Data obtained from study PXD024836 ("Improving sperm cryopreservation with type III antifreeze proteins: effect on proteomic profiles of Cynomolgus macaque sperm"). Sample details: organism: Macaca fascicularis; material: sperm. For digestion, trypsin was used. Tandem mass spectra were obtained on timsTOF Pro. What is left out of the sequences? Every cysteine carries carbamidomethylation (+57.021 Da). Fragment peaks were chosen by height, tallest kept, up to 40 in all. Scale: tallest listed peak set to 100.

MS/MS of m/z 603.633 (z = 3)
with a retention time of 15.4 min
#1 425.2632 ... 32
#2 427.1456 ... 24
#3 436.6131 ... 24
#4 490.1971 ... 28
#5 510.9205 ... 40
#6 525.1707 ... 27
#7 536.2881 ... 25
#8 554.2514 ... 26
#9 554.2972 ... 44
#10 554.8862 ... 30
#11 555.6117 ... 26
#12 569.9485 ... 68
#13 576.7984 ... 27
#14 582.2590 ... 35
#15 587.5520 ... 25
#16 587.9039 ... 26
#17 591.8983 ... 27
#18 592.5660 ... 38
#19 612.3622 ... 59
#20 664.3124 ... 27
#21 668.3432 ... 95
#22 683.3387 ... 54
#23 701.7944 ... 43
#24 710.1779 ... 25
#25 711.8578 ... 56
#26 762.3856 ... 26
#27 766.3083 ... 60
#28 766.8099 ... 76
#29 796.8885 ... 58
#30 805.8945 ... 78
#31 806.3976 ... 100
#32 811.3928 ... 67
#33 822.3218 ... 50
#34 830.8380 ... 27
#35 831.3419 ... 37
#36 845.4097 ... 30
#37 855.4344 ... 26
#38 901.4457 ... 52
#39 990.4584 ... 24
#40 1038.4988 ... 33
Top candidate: TPSTSPSLHDSSPPALSK
ID confidence: 0.90
Mods: none; Chemical formula: C77H125N21O29; Calculated mass: 1807.8952 Da; Explained intensity: 39%; Bonds covered: 8 of 17; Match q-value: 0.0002
What each peak is:
#1 425.2632 ... 32 (unknown)
#2 427.1456 ... 24 (unknown)
#3 436.6131 ... 24 (unknown)
#4 490.1971 ... 28 (unknown)
#5 510.9205 ... 40 (unknown)
#6 525.1707 ... 27 (unknown)
#7 536.2881 ... 25 (unknown)
#8 554.2514 ... 26 (unknown)
#9 554.2972 ... 44 (unknown)
#10 554.8862 ... 30 (unknown)
#11 555.6117 ... 26 (unknown)
#12 569.9485 ... 68 (y17+++)
#13 576.7984 ... 27 (unknown)
#14 582.2590 ... 35 (unknown)
#15 587.5520 ... 25 (unknown)
#16 587.9039 ... 26 (unknown)
#17 591.8983 ... 27 (unknown)
#18 592.5660 ... 38 (unknown)
#19 612.3622 ... 59 (y6)
#20 664.3124 ... 27 (unknown)
#21 668.3432 ... 95 (y13++)
#22 683.3387 ... 54 (unknown)
#23 701.7944 ... 43 (unknown)
#24 710.1779 ... 25 (unknown)
#25 711.8578 ... 56 (y14++)
#26 762.3856 ... 26 (y15++)
#27 766.3083 ... 60 (unknown)
#28 766.8099 ... 76 (unknown)
#29 796.8885 ... 58 (y16-H2O++)
#30 805.8945 ... 78 (y16++)
#31 806.3976 ... 100 (y16++ isotope)
#32 811.3928 ... 67 (unknown)
#33 822.3218 ... 50 (unknown)
#34 830.8380 ... 27 (unknown)
#35 831.3419 ... 37 (unknown)
#36 845.4097 ... 30 (y17-H2O++)
#37 855.4344 ... 26 (unknown)
#38 901.4457 ... 52 (y9)
#39 990.4584 ... 24 (unknown)
#40 1038.4988 ... 33 (y10)